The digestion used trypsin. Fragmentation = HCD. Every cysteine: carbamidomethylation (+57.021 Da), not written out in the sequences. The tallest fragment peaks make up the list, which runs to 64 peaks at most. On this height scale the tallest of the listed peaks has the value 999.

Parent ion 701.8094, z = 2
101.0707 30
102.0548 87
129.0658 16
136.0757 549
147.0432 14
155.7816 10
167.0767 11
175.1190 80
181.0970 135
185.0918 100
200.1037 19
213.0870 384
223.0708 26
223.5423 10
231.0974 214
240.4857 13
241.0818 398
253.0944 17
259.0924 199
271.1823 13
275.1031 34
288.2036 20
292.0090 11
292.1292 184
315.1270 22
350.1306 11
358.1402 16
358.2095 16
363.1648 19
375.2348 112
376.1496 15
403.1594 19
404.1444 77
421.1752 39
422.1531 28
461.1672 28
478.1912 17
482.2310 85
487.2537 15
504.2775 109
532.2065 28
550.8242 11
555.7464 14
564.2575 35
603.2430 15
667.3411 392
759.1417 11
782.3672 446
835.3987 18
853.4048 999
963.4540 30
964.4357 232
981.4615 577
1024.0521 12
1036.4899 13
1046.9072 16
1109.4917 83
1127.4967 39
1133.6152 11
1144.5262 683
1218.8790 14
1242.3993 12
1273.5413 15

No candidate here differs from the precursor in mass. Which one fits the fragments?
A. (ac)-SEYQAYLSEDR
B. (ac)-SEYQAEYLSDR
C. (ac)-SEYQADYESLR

The answer is C. Number of matched b and y ions: 7 for A, 7 for B and 11 for C.

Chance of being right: 99%
Peak labels:
175.1190,y1+ +R
288.2036,y2+ +L
375.2348,y3+ +S
504.2775,y4+ +E
667.3411,y5+ +Y
782.3672,y6+ +D
853.4048,y7+ +A
981.4615,y8+ +Q
1144.5262,y9+ +Y
259.0924,b2+ +(ac)-SE
422.1531,b3+ +Y
358.2095,y3-NH3+
487.2537,y4-NH3+
835.3987,y7-H2O+
963.4540,y8-H2O+
964.4357,y8-NH3+
482.2310,y8-H2O++
1127.4967,y9-NH3+
564.2575,y9-NH3++
241.0818,b2-H2O+
404.1444,b3-H2O+
532.2065,b4-H2O+
603.2430,b5-H2O+
102.0548,a1+
231.0974,a2+
200.1037,internal QA
292.1292,internal YQ
315.1270,internal QAD
363.1648,internal YQA
403.1594,internal EYQ-H2O
421.1752,internal EYQ
478.1912,internal YQAD
101.0707,Imm-Q
136.0757,Imm-Y